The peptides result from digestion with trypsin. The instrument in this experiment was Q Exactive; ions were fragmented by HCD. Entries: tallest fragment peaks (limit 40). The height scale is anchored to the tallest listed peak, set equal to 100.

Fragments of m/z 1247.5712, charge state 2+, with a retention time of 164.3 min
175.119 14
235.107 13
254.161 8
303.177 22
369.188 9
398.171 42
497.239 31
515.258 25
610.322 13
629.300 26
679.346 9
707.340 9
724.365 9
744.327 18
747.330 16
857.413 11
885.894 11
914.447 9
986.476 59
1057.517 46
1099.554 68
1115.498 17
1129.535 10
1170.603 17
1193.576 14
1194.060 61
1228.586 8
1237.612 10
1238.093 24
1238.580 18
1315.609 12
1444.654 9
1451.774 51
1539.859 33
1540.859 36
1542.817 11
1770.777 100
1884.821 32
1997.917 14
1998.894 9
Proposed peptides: {"AYYVLNPNDESIEEIDNPDQR": "99%"}
Formula: C107H160N28O41 | Mass error: -0.7 ppm | Share of listed intensity explained: 47% | Backbone bonds with an ion: 15 of 20 | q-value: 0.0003 | Observed mass: 2493.128 Da
Assigned peaks: y1 (175.119); b2 (235.107); y2 (303.177); b3 (398.171); b4 (497.239); y4 (515.258); b5 (610.322); y5 (629.300); b6-NH3 (707.340); b6 (724.365); y6 (744.327); y7 (857.413); y15(2+) (885.894); y9 (1115.498); y10 (1228.586); y11 (1315.609); y12 (1444.654); y15 (1770.777); y16 (1884.821); y17 (1997.917); y17 isotope (1998.894)